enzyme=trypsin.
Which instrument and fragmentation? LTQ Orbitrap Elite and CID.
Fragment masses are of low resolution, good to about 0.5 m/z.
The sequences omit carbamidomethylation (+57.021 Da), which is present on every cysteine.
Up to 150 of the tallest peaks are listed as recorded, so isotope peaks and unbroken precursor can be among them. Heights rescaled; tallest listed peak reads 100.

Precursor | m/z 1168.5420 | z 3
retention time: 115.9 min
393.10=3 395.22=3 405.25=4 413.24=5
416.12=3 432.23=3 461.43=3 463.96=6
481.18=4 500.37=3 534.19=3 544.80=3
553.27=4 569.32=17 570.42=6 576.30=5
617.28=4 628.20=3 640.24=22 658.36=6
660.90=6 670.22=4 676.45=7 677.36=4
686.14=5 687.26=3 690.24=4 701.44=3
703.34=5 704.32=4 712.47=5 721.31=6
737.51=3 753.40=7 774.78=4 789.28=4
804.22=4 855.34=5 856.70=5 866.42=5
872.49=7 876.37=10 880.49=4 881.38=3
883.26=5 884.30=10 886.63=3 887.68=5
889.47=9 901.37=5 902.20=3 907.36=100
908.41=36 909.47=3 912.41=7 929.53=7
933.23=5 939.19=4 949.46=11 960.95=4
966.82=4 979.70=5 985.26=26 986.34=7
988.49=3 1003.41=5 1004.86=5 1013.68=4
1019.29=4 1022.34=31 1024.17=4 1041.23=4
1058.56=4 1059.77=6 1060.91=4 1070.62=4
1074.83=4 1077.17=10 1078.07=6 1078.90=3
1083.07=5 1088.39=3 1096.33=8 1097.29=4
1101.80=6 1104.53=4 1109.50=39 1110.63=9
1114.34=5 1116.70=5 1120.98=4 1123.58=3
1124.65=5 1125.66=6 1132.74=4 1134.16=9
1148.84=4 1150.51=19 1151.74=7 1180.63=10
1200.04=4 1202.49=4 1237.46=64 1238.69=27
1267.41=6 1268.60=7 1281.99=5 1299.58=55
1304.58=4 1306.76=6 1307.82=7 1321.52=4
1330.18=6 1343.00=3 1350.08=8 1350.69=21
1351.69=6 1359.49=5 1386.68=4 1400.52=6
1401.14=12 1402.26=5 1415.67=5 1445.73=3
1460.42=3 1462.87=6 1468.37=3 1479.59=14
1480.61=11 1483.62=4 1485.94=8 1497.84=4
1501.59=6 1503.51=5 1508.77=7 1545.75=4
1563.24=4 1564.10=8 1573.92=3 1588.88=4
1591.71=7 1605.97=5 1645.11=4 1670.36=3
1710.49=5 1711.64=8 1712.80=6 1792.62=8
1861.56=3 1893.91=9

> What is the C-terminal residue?
Lysine, K.

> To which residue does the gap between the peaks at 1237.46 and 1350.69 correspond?
Peak-to-peak difference 113.23; matches leucine or isoleucine (L/I), residue mass 113.08.

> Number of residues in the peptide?
33 residues long.

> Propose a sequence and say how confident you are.
1. SQGNM[Oxidation]AVTYKPLSDSDWQELGASDPGLASGDYK (prob. 0.99)

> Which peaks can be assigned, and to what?
b5+ at 534.19 | y5+ at 569.32 | y5+ 13C at 570.42 | y6+ at 640.24 | y7+ at 753.40 | y9-H2O+ at 889.47 | y9+ at 907.36 | y9+ 13C at 908.41 | y10+ at 1022.34 | b10+ at 1096.33 | b10+ 13C at 1097.29 | y11+ at 1109.50 | y11+ 13C at 1110.63 | b20++ at 1134.16 | y12+ at 1180.63 | y13+ at 1237.46 | b24++ at 1299.58 | y14+ at 1350.69 | y14+ 13C at 1351.69 | y26++ at 1401.14 | y15+ at 1479.59 | y15+ 13C at 1480.61 | y28++ at 1485.94 | b14+ at 1508.77

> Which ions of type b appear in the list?
b5, b10, b14, b20 and b24.